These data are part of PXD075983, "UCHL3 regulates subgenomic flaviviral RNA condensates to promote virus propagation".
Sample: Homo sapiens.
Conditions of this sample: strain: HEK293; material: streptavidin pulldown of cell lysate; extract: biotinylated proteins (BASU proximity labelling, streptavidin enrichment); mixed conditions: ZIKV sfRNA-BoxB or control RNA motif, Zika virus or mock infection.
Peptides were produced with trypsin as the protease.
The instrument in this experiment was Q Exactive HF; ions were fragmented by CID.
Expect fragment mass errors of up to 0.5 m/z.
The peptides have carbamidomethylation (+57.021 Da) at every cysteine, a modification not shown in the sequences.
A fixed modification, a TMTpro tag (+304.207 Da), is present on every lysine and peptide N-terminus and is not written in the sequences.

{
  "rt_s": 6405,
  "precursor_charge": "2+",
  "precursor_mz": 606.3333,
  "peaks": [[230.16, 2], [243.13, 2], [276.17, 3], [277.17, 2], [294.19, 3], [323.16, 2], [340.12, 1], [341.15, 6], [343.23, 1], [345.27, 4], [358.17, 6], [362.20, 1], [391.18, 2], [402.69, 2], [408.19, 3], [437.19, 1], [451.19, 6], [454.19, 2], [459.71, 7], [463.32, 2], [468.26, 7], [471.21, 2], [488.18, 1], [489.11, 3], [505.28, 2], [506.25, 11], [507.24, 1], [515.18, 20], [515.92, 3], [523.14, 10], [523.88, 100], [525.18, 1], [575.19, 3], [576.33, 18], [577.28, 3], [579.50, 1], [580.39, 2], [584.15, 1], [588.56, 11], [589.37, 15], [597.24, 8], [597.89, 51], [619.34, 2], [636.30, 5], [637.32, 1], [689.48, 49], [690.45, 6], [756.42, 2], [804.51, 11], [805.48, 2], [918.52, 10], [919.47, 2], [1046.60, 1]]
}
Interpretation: GTLIDNQF
Estimated confidence: 0.99
Modifications: only the fixed ones | Chemical formula: C48[13C]7H87N11[15N]2O17 | Monoisotopic mass: 1210.6518 Da | Bonds covered: 6 of 7 | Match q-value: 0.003 | Taxon: Homo sapiens | Cleavage: one end was not made by the enzyme
Fragment assignments: y2 294.19; y3 408.19; y4 523.14; y5 636.30; b2 463.32; b3 576.33; b4 689.48; b5 804.51; b6 918.52; b7 1046.60; y2-H2O 276.17; y3-NH3 391.18; y4-NH3 506.25; y5-NH3 619.34; precursor-H2O++ 597.24; y4-NH3 isotope 507.24; b3 isotope 577.28; y5 isotope 637.32; b4 isotope 690.45; b5 isotope 805.48; b6 isotope 919.47